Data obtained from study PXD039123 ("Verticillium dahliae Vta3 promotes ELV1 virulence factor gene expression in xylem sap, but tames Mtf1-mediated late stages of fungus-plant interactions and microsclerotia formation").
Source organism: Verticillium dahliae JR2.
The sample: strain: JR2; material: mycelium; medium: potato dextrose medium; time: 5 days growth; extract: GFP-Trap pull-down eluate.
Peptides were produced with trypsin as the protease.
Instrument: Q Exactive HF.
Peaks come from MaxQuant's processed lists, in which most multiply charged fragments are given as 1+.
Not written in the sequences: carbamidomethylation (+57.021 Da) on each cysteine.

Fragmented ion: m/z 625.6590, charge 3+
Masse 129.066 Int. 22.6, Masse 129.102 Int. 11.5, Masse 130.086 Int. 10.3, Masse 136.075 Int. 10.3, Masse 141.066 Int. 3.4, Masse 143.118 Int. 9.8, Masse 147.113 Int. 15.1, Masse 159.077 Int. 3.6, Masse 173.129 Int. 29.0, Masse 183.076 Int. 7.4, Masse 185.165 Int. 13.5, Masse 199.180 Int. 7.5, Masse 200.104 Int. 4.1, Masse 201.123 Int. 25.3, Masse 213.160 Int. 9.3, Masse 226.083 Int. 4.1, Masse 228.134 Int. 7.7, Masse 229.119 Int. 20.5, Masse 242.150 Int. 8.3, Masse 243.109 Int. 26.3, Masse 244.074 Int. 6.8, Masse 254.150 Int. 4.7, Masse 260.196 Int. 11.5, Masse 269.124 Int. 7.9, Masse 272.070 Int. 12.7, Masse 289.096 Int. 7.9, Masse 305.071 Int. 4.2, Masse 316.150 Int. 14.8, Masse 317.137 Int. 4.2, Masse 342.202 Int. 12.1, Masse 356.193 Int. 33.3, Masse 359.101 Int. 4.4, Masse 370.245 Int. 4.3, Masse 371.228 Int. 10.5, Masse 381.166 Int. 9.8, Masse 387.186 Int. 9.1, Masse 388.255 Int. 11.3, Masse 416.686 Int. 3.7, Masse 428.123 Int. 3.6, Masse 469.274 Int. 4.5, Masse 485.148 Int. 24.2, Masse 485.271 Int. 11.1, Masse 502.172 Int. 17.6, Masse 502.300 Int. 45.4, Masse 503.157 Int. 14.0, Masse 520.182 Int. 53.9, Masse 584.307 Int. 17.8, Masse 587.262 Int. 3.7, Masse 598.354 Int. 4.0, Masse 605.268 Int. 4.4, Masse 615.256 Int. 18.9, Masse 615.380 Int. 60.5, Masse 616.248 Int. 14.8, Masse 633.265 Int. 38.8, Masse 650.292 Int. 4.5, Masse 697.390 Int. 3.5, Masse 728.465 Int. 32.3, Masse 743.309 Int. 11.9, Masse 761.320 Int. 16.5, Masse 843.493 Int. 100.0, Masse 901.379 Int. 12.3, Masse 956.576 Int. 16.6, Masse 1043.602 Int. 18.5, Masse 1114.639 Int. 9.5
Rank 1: QCSSGLQASIDIINQIK
Probability: 0.99
Modifications: only the fixed ones | Calculated mass: 1873.9568 Da | Precursor error: -0.8 ppm | Bond coverage: 13 of 16 | From protein: 3-ketoacyl-CoA thiolase (BJF96_g2955, A0A2J8E927) | Protein's organism: Verticillium dahliae | Precursor neutral mass: 1873.955 Da | Order taken from the database: Q1-C2, S3-G5
Fragment assignments: 843.493 = y7, 615.380 = y5, 520.182 = b5, 502.300 = y4, 633.265 = b6, 356.193 = int(INQ), 728.465 = y6, 173.129 = int(SI-CO), 243.109 = int(NQ), 201.123 = int(SI), 229.119 = int(ID), 615.256 = b6-H2O, 1043.602 = y9, 502.172 = b5-H2O, 956.576 = y8, 761.320 = b7, 147.113 = y1, 316.150 = int(SID), 503.157 = b5-NH3, 272.070 = b2-NH3, 901.379 = b9-H2O, 342.202 = int(IDI), 743.309 = b7-H2O, 129.102 = y1-H2O, 260.196 = y2, 388.255 = y3, 485.271 = y4-NH3, 371.228 = y3-NH3, 130.086 = y1-NH3, 1114.639 = y10, 387.186 = int(ASID), 242.150 = int(LQ), 289.096 = b2, 228.134 = int(IN), 469.274 = int(IINQ), 359.101 = b3-NH3, 605.268 = a6, 370.245 = y3-H2O, 200.104 = int(QA), 598.354 = y5-NH3, 159.077 = int(AS), 141.066 = int(AS-H2O)